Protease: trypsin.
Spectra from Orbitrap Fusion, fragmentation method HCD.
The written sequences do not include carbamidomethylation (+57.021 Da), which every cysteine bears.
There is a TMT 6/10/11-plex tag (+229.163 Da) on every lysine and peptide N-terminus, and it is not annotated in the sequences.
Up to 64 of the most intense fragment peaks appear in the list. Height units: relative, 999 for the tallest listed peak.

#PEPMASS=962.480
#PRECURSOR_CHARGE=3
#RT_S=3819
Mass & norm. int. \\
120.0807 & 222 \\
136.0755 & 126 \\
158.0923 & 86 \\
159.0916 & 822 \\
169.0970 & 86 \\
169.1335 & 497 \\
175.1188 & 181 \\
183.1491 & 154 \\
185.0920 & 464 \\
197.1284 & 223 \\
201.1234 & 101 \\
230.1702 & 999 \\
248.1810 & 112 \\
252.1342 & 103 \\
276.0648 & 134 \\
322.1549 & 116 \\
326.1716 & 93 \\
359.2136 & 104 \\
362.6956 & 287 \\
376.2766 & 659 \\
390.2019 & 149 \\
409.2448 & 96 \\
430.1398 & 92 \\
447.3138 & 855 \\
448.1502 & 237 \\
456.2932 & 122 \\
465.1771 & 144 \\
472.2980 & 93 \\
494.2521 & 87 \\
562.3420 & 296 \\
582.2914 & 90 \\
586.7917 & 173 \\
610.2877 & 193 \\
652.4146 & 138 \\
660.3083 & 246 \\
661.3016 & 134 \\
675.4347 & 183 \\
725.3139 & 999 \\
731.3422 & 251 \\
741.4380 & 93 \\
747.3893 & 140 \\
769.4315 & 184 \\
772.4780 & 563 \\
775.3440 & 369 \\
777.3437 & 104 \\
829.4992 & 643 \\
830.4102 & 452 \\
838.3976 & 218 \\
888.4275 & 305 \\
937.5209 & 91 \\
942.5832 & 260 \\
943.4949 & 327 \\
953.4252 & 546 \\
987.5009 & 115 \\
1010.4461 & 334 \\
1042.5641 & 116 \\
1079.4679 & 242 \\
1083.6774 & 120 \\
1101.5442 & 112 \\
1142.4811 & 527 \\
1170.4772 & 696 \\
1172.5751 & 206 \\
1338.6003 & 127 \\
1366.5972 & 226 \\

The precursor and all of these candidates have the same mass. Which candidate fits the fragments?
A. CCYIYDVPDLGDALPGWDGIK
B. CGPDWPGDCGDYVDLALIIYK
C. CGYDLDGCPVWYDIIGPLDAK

C, CGYDLDGCPVWYDIIGPLDAK.

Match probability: 0.99
Peak labels:
m/z 136.0755: Y immonium
m/z 159.0916: W immonium
m/z 169.1335: PV-28 internal
m/z 197.1284: PV internal
m/z 230.1702: cleaved tag
m/z 326.1716: PLD internal
m/z 376.2766: y1
m/z 390.2019: b1
m/z 430.1398: DGCP internal
m/z 447.3138: y2
m/z 465.1771: WYD internal
m/z 562.3420: y3
m/z 582.2914: a3
m/z 610.2877: b3
m/z 661.3016: PVWYD internal
m/z 725.3139: b4
m/z 772.4780: y5
m/z 829.4992: y6
m/z 838.3976: b5
m/z 942.5832: y7
m/z 953.4252: b6
m/z 1010.4461: b7
m/z 1142.4811: a8
m/z 1170.4772: b8
m/z 1338.6003: a10
m/z 1366.5972: b10